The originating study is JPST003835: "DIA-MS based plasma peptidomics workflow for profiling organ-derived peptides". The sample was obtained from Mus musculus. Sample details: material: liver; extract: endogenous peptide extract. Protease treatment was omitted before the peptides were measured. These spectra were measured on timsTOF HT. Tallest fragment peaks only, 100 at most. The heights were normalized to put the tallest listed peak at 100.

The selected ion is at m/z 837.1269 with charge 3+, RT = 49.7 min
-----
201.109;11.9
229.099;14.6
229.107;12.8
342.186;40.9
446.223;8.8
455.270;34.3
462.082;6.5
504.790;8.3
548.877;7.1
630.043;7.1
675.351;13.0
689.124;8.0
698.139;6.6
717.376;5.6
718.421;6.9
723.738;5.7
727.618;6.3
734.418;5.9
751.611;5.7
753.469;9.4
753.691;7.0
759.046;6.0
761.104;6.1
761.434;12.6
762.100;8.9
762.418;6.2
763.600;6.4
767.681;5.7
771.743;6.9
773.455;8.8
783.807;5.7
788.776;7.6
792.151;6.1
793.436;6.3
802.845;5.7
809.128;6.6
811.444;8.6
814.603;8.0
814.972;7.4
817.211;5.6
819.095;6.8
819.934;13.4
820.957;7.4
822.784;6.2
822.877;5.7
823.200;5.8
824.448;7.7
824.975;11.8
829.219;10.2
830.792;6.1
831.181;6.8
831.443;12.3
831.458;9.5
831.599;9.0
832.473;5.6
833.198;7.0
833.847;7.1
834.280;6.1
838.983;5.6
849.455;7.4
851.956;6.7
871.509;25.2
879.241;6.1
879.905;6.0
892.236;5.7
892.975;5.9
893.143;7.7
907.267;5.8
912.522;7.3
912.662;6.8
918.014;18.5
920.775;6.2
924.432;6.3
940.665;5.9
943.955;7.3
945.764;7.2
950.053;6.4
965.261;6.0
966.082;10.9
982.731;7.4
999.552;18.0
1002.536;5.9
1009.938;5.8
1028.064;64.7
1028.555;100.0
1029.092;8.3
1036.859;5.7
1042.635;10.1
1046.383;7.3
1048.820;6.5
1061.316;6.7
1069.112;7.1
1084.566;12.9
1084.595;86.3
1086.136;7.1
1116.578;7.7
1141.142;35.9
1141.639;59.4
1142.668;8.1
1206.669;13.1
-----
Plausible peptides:
1) PMILGYWNVRGLTHPIRMLLE (almost certain)
Modified residues: none | Matched intensity: 42% | Cleavages seen: 10 of 20 | Protein: Glutathione S-transferase Mu 1 (Gstm1, P10649) | Protein's organism: Mus musculus | Neutral mass: 2508.359 Da
Labelled peaks:
| m/z | ion |
|---|---|
| 871.509 | y7 |
| 504.790 | y8^2 |
| 718.421 | y12^2 |
| 824.975 | y14^2 |
| 918.014 | y15^2 |
| 999.552 | y16^2 |
| 1028.064 | y17^2 |
| 1084.595 | y18^2 |
| 1141.142 | y19^2 |
| 1206.669 | y20^2 |
| 229.099 | b2 |
| 342.186 | b3 |
| 455.270 | b4 |
| 675.351 | b6 |
| 819.934 | b14^2 |
| 201.109 | a2 |
| 831.443 | precursor-NH3^3 |
| 1141.639 | y19^2 iso1 |